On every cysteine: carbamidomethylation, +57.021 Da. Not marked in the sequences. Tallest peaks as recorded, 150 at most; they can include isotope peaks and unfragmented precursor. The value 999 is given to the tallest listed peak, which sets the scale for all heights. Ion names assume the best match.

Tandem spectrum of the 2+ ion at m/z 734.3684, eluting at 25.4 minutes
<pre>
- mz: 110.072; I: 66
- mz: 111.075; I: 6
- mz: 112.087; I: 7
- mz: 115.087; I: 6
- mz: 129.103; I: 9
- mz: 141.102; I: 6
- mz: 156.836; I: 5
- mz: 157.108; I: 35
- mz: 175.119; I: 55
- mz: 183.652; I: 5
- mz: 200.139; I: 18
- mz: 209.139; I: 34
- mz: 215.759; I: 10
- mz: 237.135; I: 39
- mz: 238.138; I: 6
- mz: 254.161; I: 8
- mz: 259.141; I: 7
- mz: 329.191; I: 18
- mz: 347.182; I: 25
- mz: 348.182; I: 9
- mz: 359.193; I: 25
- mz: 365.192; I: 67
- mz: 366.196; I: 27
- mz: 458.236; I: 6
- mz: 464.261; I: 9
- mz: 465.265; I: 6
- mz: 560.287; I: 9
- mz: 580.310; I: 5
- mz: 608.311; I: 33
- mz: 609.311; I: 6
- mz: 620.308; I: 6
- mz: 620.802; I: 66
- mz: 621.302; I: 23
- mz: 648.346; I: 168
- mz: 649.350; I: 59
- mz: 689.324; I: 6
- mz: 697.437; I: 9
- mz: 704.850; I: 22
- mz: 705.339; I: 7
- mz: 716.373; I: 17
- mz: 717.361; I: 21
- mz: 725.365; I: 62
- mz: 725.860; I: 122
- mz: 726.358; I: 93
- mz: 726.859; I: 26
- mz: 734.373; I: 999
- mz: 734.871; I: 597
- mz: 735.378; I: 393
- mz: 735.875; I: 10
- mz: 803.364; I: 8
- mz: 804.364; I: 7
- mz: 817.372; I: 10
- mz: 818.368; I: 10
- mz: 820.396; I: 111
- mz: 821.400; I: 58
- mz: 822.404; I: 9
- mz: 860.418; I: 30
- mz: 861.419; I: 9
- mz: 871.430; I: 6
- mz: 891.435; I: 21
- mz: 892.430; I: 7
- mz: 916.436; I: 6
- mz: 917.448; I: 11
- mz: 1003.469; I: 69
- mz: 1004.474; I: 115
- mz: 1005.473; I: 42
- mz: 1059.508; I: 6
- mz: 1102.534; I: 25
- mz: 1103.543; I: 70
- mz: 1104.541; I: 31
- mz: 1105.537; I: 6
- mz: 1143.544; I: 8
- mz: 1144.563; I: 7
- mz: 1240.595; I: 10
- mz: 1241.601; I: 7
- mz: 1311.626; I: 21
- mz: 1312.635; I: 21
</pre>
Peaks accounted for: y1 = 175.119; y6 = 648.346; y8 = 860.418; y11 = 1143.544; y13 = 1311.626; b2 = 254.161; b6 = 608.311; b8 = 820.396; b9 = 891.435; y1-H2O = 157.108; y2-NH3 = 259.141; y5-NH3 = 560.287; b2-NH3 = 237.135; b8-NH3 = 803.364; precursor-H2O^2+ = 725.365; precursor-NH3^2+ = 725.860; precursor^2+ = 734.373; R-NH3 immonium = 112.087; b2-NH3 13C = 238.138; b6 13C = 609.311; y6 13C = 649.350; precursor-NH3^2+ 13C = 726.358; precursor-NH3^2+ 13C2 = 726.859; precursor^2+ 13C = 734.871; precursor^2+ 13C2 = 735.378; precursor^2+ 13C3 = 735.875; b8-NH3 13C = 804.364; b8 13C = 821.400; b8 13C2 = 822.404; y8 13C = 861.419; b9 13C = 892.430; y13 13C = 1312.635
Potential peptides:
  RPAPGEPDAPFGTR (very strong)
Modifications: none; Theoretical neutral mass: 1466.7266 Da; Share of listed intensity explained: 76%; Backbone bonds with an ion: 7 of 13; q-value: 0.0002

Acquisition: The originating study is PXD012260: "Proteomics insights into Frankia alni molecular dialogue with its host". Organism(s): Frankia alni ACN14a. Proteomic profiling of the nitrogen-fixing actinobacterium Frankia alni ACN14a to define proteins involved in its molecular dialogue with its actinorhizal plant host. Conditions of this sample: strain: ACN14a. Enzymatic digestion was performed using trypsin. Mass spectrometer: Q Exactive.